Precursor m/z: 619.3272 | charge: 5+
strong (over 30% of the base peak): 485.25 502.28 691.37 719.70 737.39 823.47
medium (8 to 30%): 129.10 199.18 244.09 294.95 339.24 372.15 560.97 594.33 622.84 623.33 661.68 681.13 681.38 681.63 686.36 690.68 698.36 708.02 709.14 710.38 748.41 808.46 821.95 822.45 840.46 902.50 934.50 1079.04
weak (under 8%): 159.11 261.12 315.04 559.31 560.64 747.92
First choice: AGDQPLKIISSDSTGQLHLLM(+15.99)VNETRPR
ID confidence: 90%
Chemical formula: C131H222N40O44S
Precursor error: -2.8 ppm
Matched intensity: 45%
Bonds covered: 13 of 27
Measured neutral mass: 3091.600 Da
Ion assignments: {"y10++": 622.84, "y11++": 691.37, "y12++": 747.92, "y14++": 840.46, "y14+++": 560.64, "y15+++": 594.33, "y16++": 934.50, "y16+++": 623.33, "y17+++": 661.68, "y18+++": 690.68, "y19++": 1079.04, "y19+++": 719.70, "b3": 244.09, "b4": 372.15, "b7": 710.38, "b8": 823.47, "y14-CH4SO++": 808.46, "y16-CH4SO++": 902.50, "b14-H2O++": 698.36, "int PLK": 339.24}

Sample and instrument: Organism of origin: Homo sapiens. The digestion used trypsin. These are HCD spectra.